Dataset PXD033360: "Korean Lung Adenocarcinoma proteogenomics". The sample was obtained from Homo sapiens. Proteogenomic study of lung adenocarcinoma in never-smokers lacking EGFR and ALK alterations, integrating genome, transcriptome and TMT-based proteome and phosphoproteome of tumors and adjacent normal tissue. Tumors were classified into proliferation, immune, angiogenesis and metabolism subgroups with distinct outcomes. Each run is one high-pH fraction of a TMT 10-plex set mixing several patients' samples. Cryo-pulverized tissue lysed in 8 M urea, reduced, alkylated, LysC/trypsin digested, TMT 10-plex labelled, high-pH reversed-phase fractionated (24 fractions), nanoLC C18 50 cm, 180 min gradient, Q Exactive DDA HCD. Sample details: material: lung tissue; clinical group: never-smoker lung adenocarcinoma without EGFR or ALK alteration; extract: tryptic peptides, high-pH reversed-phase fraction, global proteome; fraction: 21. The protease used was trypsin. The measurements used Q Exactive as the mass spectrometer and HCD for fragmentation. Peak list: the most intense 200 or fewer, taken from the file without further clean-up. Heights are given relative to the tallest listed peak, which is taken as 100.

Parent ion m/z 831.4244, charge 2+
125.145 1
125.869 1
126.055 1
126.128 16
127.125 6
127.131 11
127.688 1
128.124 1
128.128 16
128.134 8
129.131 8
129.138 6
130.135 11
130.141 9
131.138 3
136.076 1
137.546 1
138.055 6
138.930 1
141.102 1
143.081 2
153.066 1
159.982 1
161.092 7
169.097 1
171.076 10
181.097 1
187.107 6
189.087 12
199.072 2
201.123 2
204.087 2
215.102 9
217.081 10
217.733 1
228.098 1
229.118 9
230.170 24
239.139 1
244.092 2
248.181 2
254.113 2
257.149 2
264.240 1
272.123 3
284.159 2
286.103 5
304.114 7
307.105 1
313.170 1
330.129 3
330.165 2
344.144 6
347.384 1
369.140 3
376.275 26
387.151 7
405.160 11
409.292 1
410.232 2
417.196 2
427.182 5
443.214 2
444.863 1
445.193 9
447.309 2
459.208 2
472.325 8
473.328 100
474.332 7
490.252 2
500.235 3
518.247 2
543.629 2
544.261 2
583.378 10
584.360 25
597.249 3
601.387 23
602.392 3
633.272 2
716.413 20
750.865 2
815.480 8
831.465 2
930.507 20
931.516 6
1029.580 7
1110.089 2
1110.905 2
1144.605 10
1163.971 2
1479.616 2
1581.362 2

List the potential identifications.
TSTDLDVDVDQPK(+229.16), secure

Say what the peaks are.
376.275 is y(1)+ | 473.328 is y(2)+ | 601.387 is y(3)+ | 716.413 is y(4)+ | 815.480 is y(5)+ | 930.507 is y(6)+ | 1029.580 is y(7)+ | 1144.605 is y(8)+ | 189.087 is b(2)+ | 405.160 is b(4)+ | 518.247 is b(5)+ | 633.272 is b(6)+ | 583.378 is y(3)-H2O+ | 584.360 is y(3)-NH3+ | 171.076 is b(2)-H2O+ | 272.123 is b(3)-H2O+ | 387.151 is b(4)-H2O+ | 500.235 is b(5)-H2O+ | 161.092 is a(2)+ | 490.252 is a(5)+ | 187.107 is int DV-CO | 199.072 is int TD-H2O | 201.123 is int DL-CO | 215.102 is int DV | 217.081 is int TD | 229.118 is int DL | 244.092 is int DQ | 286.103 is int STD-H2O | 304.114 is int STD | 330.129 is int DVD | 330.165 is int TDL | 344.144 is int DLD | 417.196 is int STDL | 443.214 is int DLDV | 445.193 is int TDLD | 230.170 is tag ion | 126.128 is tag reporter | 127.125 is tag reporter | 127.131 is tag reporter | 128.124 is tag reporter | 128.128 is tag reporter | 128.134 is tag reporter | 129.131 is tag reporter | 129.138 is tag reporter | 130.135 is tag reporter | 130.141 is tag reporter | 131.138 is tag reporter | 474.332 is y(2)+ isotope | 602.392 is y(3)+ isotope | 931.516 is y(6)+ isotope

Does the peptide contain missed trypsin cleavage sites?
None were missed.

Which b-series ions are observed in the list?
b2, b4, b5 and b6.

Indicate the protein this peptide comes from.
Latent-transforming growth factor beta-binding protein 1 (LTBP1, Q14766), residues 1331 to 1343.

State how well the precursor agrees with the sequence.
That is an error of -1.0 ppm, since the calculated m/z is 831.4252.